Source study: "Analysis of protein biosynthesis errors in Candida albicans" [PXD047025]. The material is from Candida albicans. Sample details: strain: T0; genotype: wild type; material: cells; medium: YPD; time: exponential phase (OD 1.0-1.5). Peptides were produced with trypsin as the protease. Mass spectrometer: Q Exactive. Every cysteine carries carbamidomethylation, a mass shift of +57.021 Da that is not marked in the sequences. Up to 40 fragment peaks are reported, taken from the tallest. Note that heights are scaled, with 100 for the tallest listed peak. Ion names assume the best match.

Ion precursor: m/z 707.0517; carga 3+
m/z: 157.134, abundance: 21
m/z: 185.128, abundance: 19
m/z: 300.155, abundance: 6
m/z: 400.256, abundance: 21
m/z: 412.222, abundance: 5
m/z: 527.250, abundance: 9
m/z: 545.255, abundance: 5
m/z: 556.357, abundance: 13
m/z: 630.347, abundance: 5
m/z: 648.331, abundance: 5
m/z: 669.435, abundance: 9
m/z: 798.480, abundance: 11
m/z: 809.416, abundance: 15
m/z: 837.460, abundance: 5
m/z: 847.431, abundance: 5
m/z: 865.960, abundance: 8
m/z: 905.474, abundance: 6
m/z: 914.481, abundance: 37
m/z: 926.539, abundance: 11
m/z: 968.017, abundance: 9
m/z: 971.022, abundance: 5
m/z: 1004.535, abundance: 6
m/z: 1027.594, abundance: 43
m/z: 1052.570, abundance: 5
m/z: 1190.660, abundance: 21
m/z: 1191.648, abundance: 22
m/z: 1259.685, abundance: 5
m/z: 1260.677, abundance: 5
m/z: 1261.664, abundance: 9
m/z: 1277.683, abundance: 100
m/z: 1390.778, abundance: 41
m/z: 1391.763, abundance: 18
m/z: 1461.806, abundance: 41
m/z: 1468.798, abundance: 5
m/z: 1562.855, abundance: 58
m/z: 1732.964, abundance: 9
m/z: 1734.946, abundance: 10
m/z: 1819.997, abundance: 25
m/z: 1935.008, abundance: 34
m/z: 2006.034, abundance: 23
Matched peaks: 400.256 y4+; 556.357 y5+; 669.435 y6+; 798.480 y7+; 926.539 y8+; 1027.594 y9+; 1190.660 y10+; 1277.683 y11+; 1390.778 y12+; 1461.806 y13+; 1562.855 y14+; 1732.964 y16+; 1819.997 y17+; 1935.008 y18+; 968.017 y18++; 2006.034 y19+; 185.128 b2+; 300.155 b3+; 1259.685 y11-H2O+; 1260.677 y11-NH3+; 630.347 y11-H2O++; 157.134 a2+
Assignment: IADSGLTALSYTQELRPGVK
P(correct): 0.99
Modifications: none
Chemical formula: C93H155N25O31
Calculated mass: 2118.1321 Da
Error: +0.6 ppm
Share of listed intensity explained: 75%
From protein: Mitochondrial outer membrane protein porin (POR1, P83781)
Residues: 236-255
Measured neutral mass: 2118.133 Da